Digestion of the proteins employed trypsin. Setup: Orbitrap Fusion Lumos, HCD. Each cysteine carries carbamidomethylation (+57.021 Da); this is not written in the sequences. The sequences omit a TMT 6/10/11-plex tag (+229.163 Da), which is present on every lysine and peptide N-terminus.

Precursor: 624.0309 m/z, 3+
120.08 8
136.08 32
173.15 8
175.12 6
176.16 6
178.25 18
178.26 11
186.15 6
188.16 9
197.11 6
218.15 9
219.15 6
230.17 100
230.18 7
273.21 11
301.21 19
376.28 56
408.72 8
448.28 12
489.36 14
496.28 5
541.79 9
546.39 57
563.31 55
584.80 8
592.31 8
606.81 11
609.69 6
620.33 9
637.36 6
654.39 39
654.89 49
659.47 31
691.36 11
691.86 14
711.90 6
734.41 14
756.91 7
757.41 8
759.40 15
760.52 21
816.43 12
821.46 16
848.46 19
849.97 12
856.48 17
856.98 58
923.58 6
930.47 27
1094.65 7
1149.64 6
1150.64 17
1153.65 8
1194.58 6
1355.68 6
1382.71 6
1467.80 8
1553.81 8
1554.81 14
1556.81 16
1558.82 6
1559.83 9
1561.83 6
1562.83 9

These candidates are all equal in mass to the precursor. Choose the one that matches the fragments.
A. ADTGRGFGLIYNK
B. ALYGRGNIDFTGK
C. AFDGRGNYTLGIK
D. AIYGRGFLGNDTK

C; AFDGRGNYTLGIK. Matching b and y ions: 2 for A, 2 for B, 14 for C and 2 for D.

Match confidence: high, 99%
Identified fragments:
| m/z | ion |
|---|---|
| 120.08 | Imm-F |
| 136.08 | Imm-Y |
| 230.17 | cleaved tag |
| 273.21 | a1 |
| 301.21 | b1 |
| 376.28 | y1 |
| 408.72 | b6-17^2 |
| 448.28 | b2 |
| 489.36 | y2 |
| 546.39 | y3 |
| 563.31 | b3 |
| 620.33 | b4 |
| 654.39 | y10^2 |
| 654.89 | y10^2 isotope |
| 659.47 | y4 |
| 691.36 | b11^2 |
| 691.86 | b11^2 isotope |
| 711.90 | y11^2 |
| 759.40 | b5-17 |
| 760.52 | y5 |
| 816.43 | b6-17 |
| 923.58 | y6 |
| 930.47 | b7-17 |
| 1094.65 | y8 |
| 1194.58 | b9-17 |